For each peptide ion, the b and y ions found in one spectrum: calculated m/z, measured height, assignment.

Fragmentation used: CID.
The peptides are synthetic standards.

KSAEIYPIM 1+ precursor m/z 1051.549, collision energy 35
360.195|5 y3,416.214|4 b4,523.258|11 y4,529.298|13 b5,692.361|100 b6,
789.414|7 b7,902.498|47 b8,923.454|3 y8

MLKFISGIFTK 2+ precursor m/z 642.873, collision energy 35
245.132|3 b2,248.160|4 y2,373.227|7 b3,389.220|3 b7²⁺,395.229|10 y3,
508.313|3 y4,520.295|90 b4,565.334|20 y5,569.820|2 b10²⁺,577.353|15 y10²⁺,
633.379|30 b5,652.366|29 y6,720.411|6 b6,765.451|56 y7,777.433|3 b7,
890.517|9 b8,912.519|100 y8,1037.585|5 b9,1040.614|21 y9,1138.633|4 b10,
1153.698|3 y10

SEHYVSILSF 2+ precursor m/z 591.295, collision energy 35
166.086|1 y1,253.118|59 y2,366.202|17 y3,408.698|1 b7²⁺,465.240|9 b8²⁺,
479.286|3 y4,508.756|68 b9²⁺,517.204|4 b4,566.318|10 y5,616.273|14 b5,
703.305|5 b6,816.389|27 b7,929.473|100 b8,1016.505|32 b9

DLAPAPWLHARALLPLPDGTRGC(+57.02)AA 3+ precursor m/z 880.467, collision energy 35
300.155|4 b3,346.661|1 y7²⁺,397.208|3 b4,452.701|18 y9²⁺,468.245|3 b5,
501.264|3 b9²⁺,509.243|3 y10²⁺,534.245|2 y5,536.782|2 b10²⁺,557.769|17 y11²⁺,
565.298|22 b6,614.311|12 y12²⁺,635.293|6 y6,650.352|8 b12²⁺,670.853|4 y13²⁺,
692.314|25 y7,706.372|15 y14²⁺,763.436|75 b14²⁺,784.422|11 y15²⁺,807.341|19 y8,
811.962|14 b15²⁺,819.941|8 y16²⁺,864.461|6 b8,868.504|24 b16²⁺,888.470|5 y17²⁺,
904.394|38 y9,917.030|3 b17²⁺,945.012|8 y18²⁺,974.544|16 b18²⁺,1001.520|5 b9,
1003.055|4 b19²⁺,1017.478|6 y10,1038.052|4 y19²⁺,1072.557|3 b10,1086.578|46 y20²⁺,
1114.531|45 y11,1122.097|6 y21²⁺,1131.629|4 b21²⁺,1170.623|100 y22²⁺,1206.142|7 y23²⁺,
1227.615|12 y12,1228.659|5 b11,1299.696|2 b12,1340.699|1 y13,1411.736|4 y14,
1412.780|4 b13,1525.864|5 b14

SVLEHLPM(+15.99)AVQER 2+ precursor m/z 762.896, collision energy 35
304.162|1 y2,429.234|2 b4,432.220|4 y3,531.289|2 y4,547.289|4 b10²⁺,
548.782|16 y9²⁺,566.293|17 b5,602.326|4 y5,613.303|4 y10²⁺,669.845|12 y11²⁺,
675.840|3 b12²⁺,679.377|60 b6,719.380|3 y12²⁺,749.361|1 y6,776.430|1 b7,
846.414|100 y7,923.466|6 b8,959.498|25 y8,994.503|2 b9,1093.571|6 b10,
1096.557|14 y9,1221.630|2 b11,1225.599|3 y10,1350.672|5 b12